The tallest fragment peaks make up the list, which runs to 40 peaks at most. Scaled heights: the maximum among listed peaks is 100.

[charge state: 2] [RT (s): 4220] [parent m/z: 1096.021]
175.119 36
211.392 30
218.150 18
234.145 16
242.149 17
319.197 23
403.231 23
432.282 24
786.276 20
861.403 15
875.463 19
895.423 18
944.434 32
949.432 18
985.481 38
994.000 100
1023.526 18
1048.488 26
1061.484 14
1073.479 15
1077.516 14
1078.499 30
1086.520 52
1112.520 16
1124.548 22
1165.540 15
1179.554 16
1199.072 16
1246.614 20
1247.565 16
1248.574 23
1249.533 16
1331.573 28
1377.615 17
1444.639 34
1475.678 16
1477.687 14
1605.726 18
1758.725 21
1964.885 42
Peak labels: y2 at 218.150; y3 at 319.197; y4 at 432.282; b8 at 944.434; b9 at 1073.479; p-H2O++ at 1086.520; y11 at 1246.614; b11 at 1331.573; b12 at 1444.639
Possible identities:
- ELTERAEDEEEINAELTAK at M+1 (prob. 35%)
Observed mass: 2190.027 Da (M+1 peak)

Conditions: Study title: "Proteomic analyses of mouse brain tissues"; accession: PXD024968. This one is from Mus musculus. Enzymatic digestion was performed using trypsin. The peptide ions were fragmented by HCD; the mass spectrometer was Q Exactive HF.